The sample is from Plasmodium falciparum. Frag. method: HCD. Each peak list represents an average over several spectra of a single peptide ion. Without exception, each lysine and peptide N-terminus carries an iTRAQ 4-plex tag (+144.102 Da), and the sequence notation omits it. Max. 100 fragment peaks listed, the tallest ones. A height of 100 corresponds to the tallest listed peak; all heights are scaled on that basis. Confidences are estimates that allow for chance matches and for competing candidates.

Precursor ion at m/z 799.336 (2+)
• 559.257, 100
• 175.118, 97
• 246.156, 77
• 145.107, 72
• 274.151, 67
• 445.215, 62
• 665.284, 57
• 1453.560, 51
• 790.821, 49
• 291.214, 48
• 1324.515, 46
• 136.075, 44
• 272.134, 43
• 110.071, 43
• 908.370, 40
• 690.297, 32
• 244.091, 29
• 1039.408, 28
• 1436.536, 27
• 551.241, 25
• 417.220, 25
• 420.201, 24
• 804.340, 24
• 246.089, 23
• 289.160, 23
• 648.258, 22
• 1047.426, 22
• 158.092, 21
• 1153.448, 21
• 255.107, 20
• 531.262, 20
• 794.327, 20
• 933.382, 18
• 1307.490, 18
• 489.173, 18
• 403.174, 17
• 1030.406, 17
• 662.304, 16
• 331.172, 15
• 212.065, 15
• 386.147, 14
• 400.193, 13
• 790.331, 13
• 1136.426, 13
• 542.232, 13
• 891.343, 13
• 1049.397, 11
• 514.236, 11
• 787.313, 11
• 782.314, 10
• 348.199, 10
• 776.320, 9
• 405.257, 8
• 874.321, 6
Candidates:
1. EGNNMNENMMNR (99%)
Modifications: only the fixed ones | Elemental formula: C57[13C]3H100N21[15N]O23S3 | Matched intensity: 79% | Bond coverage: 11 of 11
Fragment ions:
175.12 y1
289.16 y2
420.20 y3
551.24 y4
665.28 y5
794.33 y6
908.37 y7
1039.41 y8
1153.45 y9
1324.52 y11
274.15 b1
331.17 b2
445.22 b3
559.26 b4
690.30 b5
804.34 b6
933.38 b7
1047.43 b8
158.09 y1-NH3
272.13 y2-NH3
403.17 y3-NH3
648.26 y5-NH3
776.32 y6-H2O
891.34 y7-NH3
1136.43 y9-NH3
1307.49 y11-NH3
542.23 b4-NH3
787.31 b6-NH3
1030.41 b8-NH3
246.16 a1
417.22 a3
531.26 a4
662.30 a5
790.33 parent-H2O++
790.82 parent-NH3++
244.09 internal NE
246.09 internal NM
489.17 internal NMNE
145.11 intact tag